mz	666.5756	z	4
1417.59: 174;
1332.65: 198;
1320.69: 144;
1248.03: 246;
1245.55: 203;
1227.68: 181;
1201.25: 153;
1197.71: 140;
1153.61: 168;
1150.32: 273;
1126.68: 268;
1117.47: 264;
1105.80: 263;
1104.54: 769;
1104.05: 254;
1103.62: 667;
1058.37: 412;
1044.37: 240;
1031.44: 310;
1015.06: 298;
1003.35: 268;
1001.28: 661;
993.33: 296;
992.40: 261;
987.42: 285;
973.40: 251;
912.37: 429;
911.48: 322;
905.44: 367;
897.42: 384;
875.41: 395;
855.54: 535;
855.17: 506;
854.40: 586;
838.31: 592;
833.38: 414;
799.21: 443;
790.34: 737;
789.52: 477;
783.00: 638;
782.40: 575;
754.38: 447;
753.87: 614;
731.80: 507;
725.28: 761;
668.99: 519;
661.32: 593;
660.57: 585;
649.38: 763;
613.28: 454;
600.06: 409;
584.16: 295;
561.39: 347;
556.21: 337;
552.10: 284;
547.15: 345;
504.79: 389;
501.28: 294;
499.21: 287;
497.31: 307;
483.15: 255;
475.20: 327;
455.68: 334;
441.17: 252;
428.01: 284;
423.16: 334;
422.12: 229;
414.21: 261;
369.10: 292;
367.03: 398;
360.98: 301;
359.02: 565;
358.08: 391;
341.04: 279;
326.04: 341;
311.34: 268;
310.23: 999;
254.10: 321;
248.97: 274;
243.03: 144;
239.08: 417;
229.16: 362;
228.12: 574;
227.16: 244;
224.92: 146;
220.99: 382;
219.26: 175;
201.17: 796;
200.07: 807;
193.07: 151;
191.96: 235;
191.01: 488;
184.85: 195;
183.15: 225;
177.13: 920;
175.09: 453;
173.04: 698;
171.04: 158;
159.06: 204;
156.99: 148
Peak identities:
- y2, 310.23
- y3, 423.16
- y4, 552.10
- y9, 1150.32
- y11, 1320.69
- y11^3, 441.17
- y13^2, 731.80
- y14^2, 782.40
- b4, 499.21
- b6, 725.28
- b7, 854.40
- b8, 1001.28
- b8^2, 501.28
- y10-H2O, 1245.55
- a2, 224.92
- a5, 584.16
- a8, 973.40
- b7^2 or y7^2, 428.01
- y16^2 or b16^2, 905.44
Candidates: {"DHM[Oxidation]VLLEFVTAAGITH[Carbamidomethyl]GMDELYK": 0.30, "[Carbamidomethyl]-DHM[Oxidation]VLLEFVTAAGITHGMDELYK": 0.15, "DHM[Oxidation]VLLEFVTAAGITHGM[Carbamidomethyl]DELYK": 0.10, "DHM[Oxidation]VLLEFVTAAGITHGMD[Carbamidomethyl]ELYK": 0.05, "another sequence or form": 0.40}

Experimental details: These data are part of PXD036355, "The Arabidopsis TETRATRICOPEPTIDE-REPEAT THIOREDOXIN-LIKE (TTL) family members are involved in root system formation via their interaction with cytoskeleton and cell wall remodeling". Taxon: Arabidopsis thaliana. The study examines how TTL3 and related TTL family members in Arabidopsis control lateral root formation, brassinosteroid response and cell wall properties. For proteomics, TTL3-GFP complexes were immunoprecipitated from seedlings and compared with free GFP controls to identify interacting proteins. Experimental condition: material: seedlings (2-week-old); extract: anti-GFP immunoprecipitate. Digested with trypsin. What were the spectra measured on? Orbitrap Fusion. Fragment tolerance: 0.5 m/z.